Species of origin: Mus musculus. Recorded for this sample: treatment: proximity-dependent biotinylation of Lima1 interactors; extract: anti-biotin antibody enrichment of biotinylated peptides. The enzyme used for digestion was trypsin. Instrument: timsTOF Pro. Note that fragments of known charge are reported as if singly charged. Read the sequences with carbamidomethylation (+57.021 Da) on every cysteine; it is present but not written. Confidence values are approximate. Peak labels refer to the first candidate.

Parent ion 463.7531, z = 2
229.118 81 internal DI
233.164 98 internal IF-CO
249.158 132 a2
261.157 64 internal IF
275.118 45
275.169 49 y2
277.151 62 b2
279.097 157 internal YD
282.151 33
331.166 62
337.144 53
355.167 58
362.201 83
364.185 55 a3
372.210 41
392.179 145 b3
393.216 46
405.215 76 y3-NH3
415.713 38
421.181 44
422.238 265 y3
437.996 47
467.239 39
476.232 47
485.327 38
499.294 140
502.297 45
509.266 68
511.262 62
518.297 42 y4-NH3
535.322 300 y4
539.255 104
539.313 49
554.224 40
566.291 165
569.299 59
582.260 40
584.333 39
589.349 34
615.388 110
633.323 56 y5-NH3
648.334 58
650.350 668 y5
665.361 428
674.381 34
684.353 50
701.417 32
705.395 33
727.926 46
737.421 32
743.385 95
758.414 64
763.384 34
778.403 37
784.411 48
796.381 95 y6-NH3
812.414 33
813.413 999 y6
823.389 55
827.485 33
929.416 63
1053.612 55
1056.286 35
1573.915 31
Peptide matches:
1. IYDIFQK 99%
Precursor error: +0.8 ppm
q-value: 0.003
Protein's organism: Mus musculus
Measured neutral mass: 925.492 Da
Stretches of unproven order: Q6-K7